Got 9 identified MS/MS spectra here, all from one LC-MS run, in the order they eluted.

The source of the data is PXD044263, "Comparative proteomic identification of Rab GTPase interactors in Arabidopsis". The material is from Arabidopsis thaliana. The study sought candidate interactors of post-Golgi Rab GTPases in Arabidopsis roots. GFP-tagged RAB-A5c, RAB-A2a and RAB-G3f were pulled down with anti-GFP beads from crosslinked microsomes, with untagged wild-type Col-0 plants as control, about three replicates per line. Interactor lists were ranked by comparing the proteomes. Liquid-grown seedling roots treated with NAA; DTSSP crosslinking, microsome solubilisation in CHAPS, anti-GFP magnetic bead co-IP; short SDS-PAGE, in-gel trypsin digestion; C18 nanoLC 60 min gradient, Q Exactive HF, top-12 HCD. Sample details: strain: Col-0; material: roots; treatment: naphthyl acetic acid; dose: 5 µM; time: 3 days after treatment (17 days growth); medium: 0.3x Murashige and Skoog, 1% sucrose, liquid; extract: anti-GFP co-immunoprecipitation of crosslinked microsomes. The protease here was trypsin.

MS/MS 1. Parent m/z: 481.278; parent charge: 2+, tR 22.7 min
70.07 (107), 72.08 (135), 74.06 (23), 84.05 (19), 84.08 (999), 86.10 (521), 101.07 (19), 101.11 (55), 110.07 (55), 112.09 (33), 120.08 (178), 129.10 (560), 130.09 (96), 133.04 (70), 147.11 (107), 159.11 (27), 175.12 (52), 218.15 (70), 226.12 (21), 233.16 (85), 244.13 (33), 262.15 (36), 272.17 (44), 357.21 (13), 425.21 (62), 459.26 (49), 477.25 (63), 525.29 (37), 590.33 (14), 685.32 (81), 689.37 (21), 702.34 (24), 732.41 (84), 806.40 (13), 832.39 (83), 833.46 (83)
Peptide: KTAAIC(cam)VAK - 0.99
Chemical formula: C41H76N12O12S | Explained intensity: 74% | Backbone bonds with an ion: 6 of 8 | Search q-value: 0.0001
Peak annotations:
imm V: 72.08
imm T: 74.06
imm K-NH3: 84.08
imm L/I: 86.10
a1: 101.11
y1-H2O: 129.10
y1-NH3: 130.09
imm C(cam): 133.04
y1: 147.11
y2: 218.15
internal-TAA-H2O: 226.12
internal-TAA: 244.13
internal-TAAI: 357.21
y4: 477.25
y5: 590.33
y7: 732.41
y8: 833.46

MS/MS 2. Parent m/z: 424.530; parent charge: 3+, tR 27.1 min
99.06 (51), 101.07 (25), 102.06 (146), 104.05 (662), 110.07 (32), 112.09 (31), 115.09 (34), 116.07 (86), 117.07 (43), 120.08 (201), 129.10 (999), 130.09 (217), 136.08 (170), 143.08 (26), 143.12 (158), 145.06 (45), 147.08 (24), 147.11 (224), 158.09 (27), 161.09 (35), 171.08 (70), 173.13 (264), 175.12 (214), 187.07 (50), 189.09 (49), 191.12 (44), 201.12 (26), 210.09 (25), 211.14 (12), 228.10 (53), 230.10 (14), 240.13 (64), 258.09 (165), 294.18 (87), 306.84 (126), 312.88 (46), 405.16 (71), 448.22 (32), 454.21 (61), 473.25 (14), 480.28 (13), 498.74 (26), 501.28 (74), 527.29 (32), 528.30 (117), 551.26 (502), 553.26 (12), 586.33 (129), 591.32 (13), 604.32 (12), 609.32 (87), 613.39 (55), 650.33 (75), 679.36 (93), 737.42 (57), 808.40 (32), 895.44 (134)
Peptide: MGSTSEKPC(cam)FK - 0.99
Chemical formula: C53H86N14O18S2 | Explained intensity: 59% | Backbone bonds with an ion: 8 of 10 | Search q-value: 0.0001
Peak annotations:
imm E: 102.06
imm M: 104.05
imm F: 120.08
y1-H2O: 129.10
y1-NH3: 130.09
y1: 147.11
b3-H2O: 258.09
y2: 294.18
internal-PC(cam)F: 405.16
y7^2: 448.22
y3: 454.21
y8^2: 498.74
y4: 551.26
y5: 679.36
y6: 808.40
y7: 895.44

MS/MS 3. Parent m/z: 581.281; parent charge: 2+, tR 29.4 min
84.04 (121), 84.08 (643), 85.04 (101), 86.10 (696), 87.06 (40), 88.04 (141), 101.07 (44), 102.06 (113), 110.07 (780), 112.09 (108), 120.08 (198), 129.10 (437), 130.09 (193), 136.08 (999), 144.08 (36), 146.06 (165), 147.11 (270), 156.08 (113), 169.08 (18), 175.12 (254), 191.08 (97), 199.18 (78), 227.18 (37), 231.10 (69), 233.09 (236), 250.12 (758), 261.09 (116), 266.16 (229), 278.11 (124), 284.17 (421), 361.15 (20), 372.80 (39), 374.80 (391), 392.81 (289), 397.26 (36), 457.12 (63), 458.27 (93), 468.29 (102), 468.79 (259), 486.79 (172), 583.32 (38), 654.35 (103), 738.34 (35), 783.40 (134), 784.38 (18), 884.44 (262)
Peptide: NYTEADALHK - 0.99
Chemical formula: C50H76N14O18 | Explained intensity: 71% | Backbone bonds with an ion: 8 of 9 | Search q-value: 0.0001
Peak annotations:
imm E-H2O: 84.04
imm K-NH3: 84.08
imm L/I: 86.10
a1: 87.06
imm D: 88.04
imm E: 102.06
imm H: 110.07
y1-H2O: 129.10
y1-NH3: 130.09
imm Y: 136.08
y1: 147.11
internal-TE: 231.10
a2: 250.12
b2-NH3: 261.09
y2-H2O: 266.16
b2: 278.11
y2: 284.17
b3-H2O: 361.15
y3: 397.26
y4: 468.29
y5: 583.32
y6: 654.35
y7: 783.40
y8: 884.44

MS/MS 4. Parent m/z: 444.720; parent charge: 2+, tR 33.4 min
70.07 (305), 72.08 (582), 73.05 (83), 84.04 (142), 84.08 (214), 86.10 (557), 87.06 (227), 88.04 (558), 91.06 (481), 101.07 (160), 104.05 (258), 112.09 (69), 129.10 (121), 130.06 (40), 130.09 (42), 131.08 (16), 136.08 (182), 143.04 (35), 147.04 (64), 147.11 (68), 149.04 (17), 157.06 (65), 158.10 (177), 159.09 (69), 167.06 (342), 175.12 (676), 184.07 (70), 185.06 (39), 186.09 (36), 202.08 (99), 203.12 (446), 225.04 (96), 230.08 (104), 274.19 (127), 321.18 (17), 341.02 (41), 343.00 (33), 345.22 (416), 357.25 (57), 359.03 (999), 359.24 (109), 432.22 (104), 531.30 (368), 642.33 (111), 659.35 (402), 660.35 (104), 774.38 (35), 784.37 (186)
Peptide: NDQWAVR - 0.99
Chemical formula: C38H57N13O12 | Explained intensity: 43% | Backbone bonds with an ion: 6 of 6 | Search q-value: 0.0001
Peak annotations:
imm V: 72.08
imm Q-NH3: 84.04
a1: 87.06
imm D: 88.04
imm Q: 101.07
imm R-NH3: 112.09
imm W: 159.09
y1: 175.12
a2: 202.08
b2: 230.08
y2: 274.19
y3: 345.22
y4: 531.30
y5-NH3: 642.33
y5: 659.35
y6: 774.38

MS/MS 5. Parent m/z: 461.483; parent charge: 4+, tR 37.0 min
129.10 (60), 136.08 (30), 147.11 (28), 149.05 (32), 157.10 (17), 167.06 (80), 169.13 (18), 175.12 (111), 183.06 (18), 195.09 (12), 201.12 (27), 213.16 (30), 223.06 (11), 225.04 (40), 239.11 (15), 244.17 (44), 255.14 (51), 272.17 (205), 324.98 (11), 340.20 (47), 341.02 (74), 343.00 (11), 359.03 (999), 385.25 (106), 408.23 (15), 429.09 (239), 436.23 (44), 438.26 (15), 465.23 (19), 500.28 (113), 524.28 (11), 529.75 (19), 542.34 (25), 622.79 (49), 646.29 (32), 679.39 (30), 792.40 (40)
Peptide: SPTHQQLHEEGVDLPR - 0.99
Chemical formula: C78H123N25O27 | Explained intensity: 27% | Backbone bonds with an ion: 8 of 15 | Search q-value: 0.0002
Peak annotations:
a2: 157.10
y1: 175.12
y2-NH3: 255.14
y2: 272.17
y3: 385.25
b8^2: 465.23
y4: 500.28
b9^2: 529.75
b11^2: 622.79
b7: 792.40

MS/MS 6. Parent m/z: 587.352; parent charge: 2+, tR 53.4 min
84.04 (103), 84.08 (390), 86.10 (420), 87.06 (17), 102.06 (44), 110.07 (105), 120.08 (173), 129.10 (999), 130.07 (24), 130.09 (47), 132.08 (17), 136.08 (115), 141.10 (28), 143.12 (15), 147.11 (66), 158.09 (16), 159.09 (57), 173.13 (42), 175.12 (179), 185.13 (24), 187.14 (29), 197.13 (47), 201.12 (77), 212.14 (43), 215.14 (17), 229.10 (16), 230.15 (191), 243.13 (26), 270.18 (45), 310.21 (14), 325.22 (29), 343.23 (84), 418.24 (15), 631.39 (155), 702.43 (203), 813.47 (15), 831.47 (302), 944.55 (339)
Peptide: TKIEAPVLFR - 0.99
Chemical formula: C55H92N14O14 | Explained intensity: 62% | Backbone bonds with an ion: 5 of 9 | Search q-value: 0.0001
Peak annotations:
imm E-H2O: 84.04
imm K-NH3: 84.08
imm L/I: 86.10
imm E: 102.06
imm F: 120.08
y1-NH3: 158.09
y1: 175.12
internal-PV: 197.13
b2-H2O: 212.14
internal-IE-CO: 215.14
b2: 230.15
internal-IE: 243.13
internal-PVL: 310.21
b3-H2O: 325.22
b3: 343.23
y3-NH3: 418.24
y5: 631.39
y6: 702.43
y7-H2O: 813.47
y7: 831.47
y8: 944.55

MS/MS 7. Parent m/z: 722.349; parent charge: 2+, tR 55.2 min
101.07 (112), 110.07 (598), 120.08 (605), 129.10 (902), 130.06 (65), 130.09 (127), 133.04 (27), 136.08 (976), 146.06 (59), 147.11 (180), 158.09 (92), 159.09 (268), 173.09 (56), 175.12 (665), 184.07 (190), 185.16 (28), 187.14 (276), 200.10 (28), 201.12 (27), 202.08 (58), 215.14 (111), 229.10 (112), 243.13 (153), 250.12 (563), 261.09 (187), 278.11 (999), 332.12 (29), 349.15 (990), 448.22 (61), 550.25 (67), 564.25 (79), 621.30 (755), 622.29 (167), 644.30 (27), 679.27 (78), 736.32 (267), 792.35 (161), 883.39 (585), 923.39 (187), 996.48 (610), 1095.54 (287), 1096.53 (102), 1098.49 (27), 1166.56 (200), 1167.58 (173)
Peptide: NYAVIFDAGSSGSR - 0.99
Chemical formula: C62H94N18O22 | Explained intensity: 64% | Backbone bonds with an ion: 8 of 13 | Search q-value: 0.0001
Peak annotations:
imm F: 120.08
imm Y: 136.08
y1-NH3: 158.09
y1: 175.12
a2: 250.12
b2-NH3: 261.09
b2: 278.11
b3-NH3: 332.12
b3: 349.15
b4: 448.22
y6: 550.25
y7: 621.30
y8: 736.32
y9: 883.39
y10: 996.48
y11: 1095.54
y12: 1166.56

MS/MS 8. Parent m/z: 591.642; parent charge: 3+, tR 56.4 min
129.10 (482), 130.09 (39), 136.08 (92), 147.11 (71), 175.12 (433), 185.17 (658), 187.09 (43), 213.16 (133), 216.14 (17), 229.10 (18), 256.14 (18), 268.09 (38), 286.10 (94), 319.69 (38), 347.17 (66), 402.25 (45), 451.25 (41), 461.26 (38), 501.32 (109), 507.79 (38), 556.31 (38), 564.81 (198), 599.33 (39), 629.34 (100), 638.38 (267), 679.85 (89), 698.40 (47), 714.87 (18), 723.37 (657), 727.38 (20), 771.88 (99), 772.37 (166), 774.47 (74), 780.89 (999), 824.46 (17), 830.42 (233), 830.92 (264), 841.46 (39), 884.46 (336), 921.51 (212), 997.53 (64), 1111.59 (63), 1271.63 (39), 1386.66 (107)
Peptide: IVDSTENLGEVLRGDR - 0.99
Chemical formula: C73H125N23O28 | Explained intensity: 71% | Backbone bonds with an ion: 10 of 15 | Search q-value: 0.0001
Peak annotations:
y1: 175.12
a2: 185.17
b2: 213.16
y3: 347.17
y8^2: 451.25
y9^2: 507.79
y10^2: 564.81
y5-NH3: 599.33
y11^2: 629.34
y12^2: 679.85
y6-NH3: 698.40
y13^2: 723.37
y14-H2O^2: 771.88
y14-NH3^2: 772.37
y14^2: 780.89
y15^2: 830.42
y15^2+i: 830.92
y8-NH3: 884.46
y9-NH3: 997.53
y10-NH3: 1111.59

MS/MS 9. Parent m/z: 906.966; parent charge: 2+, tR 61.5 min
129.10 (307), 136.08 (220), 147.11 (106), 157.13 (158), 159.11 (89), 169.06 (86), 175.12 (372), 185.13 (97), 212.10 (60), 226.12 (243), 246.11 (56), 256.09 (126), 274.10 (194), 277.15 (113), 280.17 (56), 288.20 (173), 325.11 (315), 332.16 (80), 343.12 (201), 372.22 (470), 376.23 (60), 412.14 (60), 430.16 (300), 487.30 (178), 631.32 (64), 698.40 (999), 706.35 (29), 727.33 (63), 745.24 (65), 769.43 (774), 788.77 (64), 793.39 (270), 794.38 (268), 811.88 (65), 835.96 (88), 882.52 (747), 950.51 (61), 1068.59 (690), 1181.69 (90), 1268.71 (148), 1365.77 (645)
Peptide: (ac)-SGSSSPSLWLAPNPSKR - 0.99
Chemical formula: C79H125N23O26 | Explained intensity: 65% | Backbone bonds with an ion: 10 of 16 | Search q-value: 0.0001
Peak annotations:
internal-LA-CO: 157.13
b2-H2O: 169.06
y1: 175.12
internal-LA: 185.13
internal-PN: 212.10
a3: 246.11
b3-H2O: 256.09
b3: 274.10
b4-H2O: 343.12
b5-H2O: 430.16
y4: 487.30
y6: 698.40
b8-H2O: 727.33
y7: 769.43
y8: 882.52
y9: 1068.59
y10: 1181.69
y11: 1268.71
y12: 1365.77